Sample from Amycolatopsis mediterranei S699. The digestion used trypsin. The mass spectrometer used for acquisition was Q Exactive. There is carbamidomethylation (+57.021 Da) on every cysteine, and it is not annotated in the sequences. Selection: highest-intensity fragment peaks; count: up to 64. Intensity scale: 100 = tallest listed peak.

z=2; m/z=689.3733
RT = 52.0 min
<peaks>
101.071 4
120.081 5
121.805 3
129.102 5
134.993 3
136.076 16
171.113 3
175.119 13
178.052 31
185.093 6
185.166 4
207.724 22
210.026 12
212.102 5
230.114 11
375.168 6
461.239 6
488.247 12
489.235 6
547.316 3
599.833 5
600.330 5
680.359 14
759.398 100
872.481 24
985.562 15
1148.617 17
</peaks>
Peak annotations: 759.40 (y7) | 872.48 (y8) | 1148.62 (y10) | 136.08 (imm(Y)) | 985.56 (y9) | 680.36 (p-H2O(2+)) | 175.12 (y1) | 488.25 (b4-H2O) | 230.11 (b2) | 375.17 (b3-H2O) | 489.24 (b4-NH3) | 212.10 (b2-H2O) | 101.07 (a1)
Best match: QTYLLPTISGER
How sure: 0.90
Mods: none | Theoretical neutral mass: 1376.7300 Da | Mass error: +1.5 ppm | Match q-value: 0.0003 | Protein: Medium-chain specific acyl-CoA dehydrogenase, mitochondrial (RAM_43140, A0A9R0P6H4) | Position in protein: 111-122 | Precursor neutral mass: 1376.732 Da